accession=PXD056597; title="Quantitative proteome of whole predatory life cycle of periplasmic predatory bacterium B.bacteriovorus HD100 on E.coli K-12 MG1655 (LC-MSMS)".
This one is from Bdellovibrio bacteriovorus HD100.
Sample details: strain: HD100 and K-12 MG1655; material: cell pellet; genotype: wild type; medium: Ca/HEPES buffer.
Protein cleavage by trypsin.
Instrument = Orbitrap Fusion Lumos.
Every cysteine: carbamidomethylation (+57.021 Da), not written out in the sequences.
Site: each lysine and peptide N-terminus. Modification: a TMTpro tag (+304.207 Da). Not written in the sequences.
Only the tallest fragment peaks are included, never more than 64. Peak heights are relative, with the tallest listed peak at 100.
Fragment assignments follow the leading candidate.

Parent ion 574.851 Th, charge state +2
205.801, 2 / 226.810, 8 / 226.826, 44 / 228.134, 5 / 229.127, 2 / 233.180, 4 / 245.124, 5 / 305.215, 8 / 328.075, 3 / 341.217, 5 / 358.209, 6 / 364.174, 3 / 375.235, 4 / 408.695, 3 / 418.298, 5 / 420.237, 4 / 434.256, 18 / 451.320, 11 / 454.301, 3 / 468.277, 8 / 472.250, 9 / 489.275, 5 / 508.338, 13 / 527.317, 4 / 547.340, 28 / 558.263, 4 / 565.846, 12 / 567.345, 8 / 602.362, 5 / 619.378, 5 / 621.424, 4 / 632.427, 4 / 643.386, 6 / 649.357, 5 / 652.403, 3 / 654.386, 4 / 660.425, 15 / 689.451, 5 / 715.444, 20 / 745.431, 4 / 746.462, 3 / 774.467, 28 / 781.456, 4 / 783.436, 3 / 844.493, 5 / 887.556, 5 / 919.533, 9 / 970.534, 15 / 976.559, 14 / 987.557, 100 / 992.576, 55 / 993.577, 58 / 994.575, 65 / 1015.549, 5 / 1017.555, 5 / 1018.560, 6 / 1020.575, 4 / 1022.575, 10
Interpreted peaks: 375.235: y3, 489.275: y4, 602.362: y5, 715.444: y6, 434.256: b1, 547.340: b2, 660.425: b3, 774.467: b4, 887.556: b5, 245.124: y2-NH3, 358.209: y3-NH3, 472.250: y4-NH3, 632.427: a3, 565.846: precursor-H2O²⁺, 341.217: int. IIN, 454.301: int. IINL, 305.215: whole tag
Ranked matches:
- EIINLSR (prob. 99%)
Modifications: only the fixed ones
Elemental formula: C44[13C]7H90N12[15N]2O15
Calculated monoisotopic mass: 1147.6886 Da
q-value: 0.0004
Protein match: DUF4423 domain-containing protein (Bd1537, Q6MMT6)
Protein's organism: Bdellovibrio bacteriovorus
Observed mass: 1147.687 Da
Order not shown by the fragments: S6-R7